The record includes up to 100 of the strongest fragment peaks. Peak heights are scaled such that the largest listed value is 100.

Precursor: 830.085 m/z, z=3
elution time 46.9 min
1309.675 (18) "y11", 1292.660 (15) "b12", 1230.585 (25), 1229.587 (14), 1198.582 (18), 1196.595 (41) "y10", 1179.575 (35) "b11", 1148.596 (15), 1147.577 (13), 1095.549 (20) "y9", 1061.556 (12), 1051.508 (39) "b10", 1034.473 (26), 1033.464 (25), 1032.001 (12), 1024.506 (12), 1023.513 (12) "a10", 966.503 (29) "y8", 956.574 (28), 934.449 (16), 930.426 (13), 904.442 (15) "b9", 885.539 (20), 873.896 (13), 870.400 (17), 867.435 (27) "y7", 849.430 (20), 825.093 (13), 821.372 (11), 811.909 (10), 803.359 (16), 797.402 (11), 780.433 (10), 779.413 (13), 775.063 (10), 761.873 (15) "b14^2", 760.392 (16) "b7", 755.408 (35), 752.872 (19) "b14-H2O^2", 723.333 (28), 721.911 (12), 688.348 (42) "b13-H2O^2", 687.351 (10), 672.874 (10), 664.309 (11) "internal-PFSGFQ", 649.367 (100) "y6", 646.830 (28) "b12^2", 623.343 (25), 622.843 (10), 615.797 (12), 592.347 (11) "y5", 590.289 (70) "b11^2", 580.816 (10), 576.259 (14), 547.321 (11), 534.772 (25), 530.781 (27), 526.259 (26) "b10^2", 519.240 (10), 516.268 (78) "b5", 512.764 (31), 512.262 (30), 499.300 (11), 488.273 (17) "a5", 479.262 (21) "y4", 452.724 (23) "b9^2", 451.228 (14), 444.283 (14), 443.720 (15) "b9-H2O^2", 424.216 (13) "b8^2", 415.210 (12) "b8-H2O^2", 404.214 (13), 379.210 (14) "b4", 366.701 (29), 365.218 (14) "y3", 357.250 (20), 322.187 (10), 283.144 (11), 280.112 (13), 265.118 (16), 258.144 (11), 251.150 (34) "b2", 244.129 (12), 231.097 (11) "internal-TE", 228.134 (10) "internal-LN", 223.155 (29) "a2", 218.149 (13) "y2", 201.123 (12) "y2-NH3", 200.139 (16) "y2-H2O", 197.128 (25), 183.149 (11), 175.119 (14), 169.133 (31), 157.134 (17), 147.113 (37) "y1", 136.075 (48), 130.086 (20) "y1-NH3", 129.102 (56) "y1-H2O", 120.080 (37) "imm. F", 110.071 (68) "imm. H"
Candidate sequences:
1) HLGAHPFSGFQLTEVW[+31.9898]GLNFAK (0.45)
2) HLGAHPFSGFQITEVW[+31.9898]GLNFAK (0.45)
Mass alone cannot separate the I and L versions.

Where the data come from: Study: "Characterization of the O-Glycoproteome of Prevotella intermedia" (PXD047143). In terms of species, the sample is from Prevotella intermedia ATCC 25611 = DSM 20706. The protease used was trypsin. Acquisition instrument: Orbitrap Fusion Lumos.